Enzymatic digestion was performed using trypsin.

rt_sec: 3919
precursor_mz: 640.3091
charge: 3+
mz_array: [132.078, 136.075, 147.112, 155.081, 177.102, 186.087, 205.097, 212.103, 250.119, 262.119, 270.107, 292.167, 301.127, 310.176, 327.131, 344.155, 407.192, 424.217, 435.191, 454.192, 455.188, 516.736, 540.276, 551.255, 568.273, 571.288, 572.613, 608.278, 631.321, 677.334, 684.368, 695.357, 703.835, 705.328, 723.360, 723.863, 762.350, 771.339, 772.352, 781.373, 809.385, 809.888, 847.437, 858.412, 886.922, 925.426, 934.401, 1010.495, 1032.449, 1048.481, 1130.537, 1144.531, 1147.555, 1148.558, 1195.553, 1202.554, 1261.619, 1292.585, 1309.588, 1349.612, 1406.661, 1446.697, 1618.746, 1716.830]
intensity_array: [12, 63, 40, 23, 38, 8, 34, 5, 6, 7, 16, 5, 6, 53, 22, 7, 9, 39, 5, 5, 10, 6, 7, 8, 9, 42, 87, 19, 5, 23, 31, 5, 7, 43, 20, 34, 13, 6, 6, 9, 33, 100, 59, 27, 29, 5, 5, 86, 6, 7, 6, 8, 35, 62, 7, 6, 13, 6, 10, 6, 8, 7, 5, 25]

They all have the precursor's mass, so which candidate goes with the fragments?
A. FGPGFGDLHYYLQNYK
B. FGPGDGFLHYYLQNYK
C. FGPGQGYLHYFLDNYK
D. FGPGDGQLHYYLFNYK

D, sequence FGPGDGQLHYYLFNYK.

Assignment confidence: 0.99
Matched peaks: 136.075 (immonium Y) | 147.112 (y1) | 155.081 (int GP) | 177.102 (a2) | 186.087 (int GQ) | 205.097 (b2) | 212.103 (int GPG) | 262.119 (int FN) | 270.107 (int PGD) | 292.167 (y2-H2O) | 301.127 (int HY) | 310.176 (y2) | 327.131 (int YY) | 407.192 (y3-NH3) | 424.217 (y3) | 455.188 (int PGDGQ) | 568.273 (int PGDGQL) | 571.288 (y4) | 684.368 (y5) | 723.360 (y11++) | 723.863 (y11++ M+1) | 772.352 (b8) | 809.385 (y13++) | 847.437 (y6) | 1010.495 (y7) | 1130.537 (y8-NH3) | 1147.555 (y8)